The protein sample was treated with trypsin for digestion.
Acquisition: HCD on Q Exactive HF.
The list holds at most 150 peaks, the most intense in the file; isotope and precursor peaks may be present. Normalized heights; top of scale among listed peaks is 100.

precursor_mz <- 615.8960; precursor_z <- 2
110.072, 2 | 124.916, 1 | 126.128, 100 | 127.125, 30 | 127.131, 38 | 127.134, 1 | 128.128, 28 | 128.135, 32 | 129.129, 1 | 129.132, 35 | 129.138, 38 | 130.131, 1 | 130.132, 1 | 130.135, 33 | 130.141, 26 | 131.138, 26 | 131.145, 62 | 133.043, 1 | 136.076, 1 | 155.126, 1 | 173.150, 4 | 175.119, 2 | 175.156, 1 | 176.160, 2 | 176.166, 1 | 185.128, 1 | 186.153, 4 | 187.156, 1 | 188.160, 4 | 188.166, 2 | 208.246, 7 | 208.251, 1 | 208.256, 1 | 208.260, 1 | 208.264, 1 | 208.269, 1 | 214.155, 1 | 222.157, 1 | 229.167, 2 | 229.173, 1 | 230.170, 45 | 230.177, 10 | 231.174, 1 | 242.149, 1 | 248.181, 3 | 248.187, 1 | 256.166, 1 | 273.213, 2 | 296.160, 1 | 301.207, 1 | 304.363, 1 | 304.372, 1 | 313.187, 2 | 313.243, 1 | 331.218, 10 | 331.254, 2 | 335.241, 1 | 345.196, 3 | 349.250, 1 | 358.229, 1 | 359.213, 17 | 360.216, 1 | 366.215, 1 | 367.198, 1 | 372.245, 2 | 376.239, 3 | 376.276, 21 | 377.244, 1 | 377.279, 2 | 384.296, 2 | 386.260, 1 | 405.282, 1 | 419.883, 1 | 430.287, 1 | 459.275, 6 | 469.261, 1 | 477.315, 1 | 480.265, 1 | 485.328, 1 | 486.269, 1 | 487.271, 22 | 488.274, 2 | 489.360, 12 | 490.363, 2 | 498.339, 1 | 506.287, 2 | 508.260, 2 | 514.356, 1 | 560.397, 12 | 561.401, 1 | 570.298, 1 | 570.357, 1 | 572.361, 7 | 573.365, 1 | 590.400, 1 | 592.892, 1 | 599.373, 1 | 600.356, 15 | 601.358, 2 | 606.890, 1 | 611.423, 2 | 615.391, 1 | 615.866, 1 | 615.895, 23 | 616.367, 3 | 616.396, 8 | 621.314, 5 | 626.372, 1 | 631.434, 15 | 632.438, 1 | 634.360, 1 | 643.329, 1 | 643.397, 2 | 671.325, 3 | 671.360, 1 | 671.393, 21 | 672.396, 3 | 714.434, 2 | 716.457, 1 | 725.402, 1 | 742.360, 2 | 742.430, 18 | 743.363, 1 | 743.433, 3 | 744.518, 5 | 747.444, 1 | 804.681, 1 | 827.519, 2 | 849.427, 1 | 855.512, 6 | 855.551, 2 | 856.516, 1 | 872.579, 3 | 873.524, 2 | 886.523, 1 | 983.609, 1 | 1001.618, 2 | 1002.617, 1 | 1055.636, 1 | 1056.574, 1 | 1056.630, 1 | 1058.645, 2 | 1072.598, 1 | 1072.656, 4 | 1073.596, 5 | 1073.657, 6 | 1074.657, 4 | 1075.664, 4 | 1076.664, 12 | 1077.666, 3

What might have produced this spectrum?
[TMT6plex]-EQLAALK[TMT6plex] - very high, 99%

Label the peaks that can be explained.
126.128 (reporter ion), 127.125 (reporter ion), 127.131 (reporter ion), 127.134 (reporter ion), 128.128 (reporter ion), 128.135 (reporter ion), 129.129 (reporter ion), 129.132 (reporter ion), 129.138 (reporter ion), 130.131 (reporter ion), 130.132 (reporter ion), 130.135 (reporter ion), 130.141 (reporter ion), 131.138 (reporter ion), 131.145 (reporter ion), 185.128 (internal-LA), 214.155 (internal-QL-CO), 230.170 (intact tag), 231.174 (intact tag iso1), 242.149 (internal-QL), 256.166 (internal-LAA), 313.187 (internal-QLA), 331.218 (a1), 359.213 (b1), 360.216 (b1 iso1), 376.276 (y1), 377.279 (y1 iso1), 459.275 (a2), 469.261 (b2-H2O), 487.271 (b2), 488.274 (b2 iso1), 489.360 (y2), 490.363 (y2 iso1), 560.397 (y3), 561.401 (y3 iso1), 572.361 (a3), 573.365 (a3 iso1), 600.356 (b3), 601.358 (b3 iso1), 606.890 (p-H2O 2+), 615.895 (p 2+), 616.396 (p 2+ iso1), 631.434 (y4), 632.438 (y4 iso1), 643.397 (a4), 671.393 (b4), 672.396 (b4 iso1), 714.434 (a5), 725.402 (b5-NH3), 742.430 (b5), 743.433 (b5 iso1), 744.518 (y5), 827.519 (a6), 855.512 (b6), 855.551 (y6-NH3), 856.516 (b6 iso1), 872.579 (y6)

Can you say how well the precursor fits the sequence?
The calculated m/z is 615.8947, so the error is +2.1 ppm.

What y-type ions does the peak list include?
y1, y2, y3, y4, y5 and y6.

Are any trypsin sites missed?
Zero.

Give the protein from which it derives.
ATPase inhibitor, mitochondrial (ATP5IF1, Q9UII2), residues 65 to 71.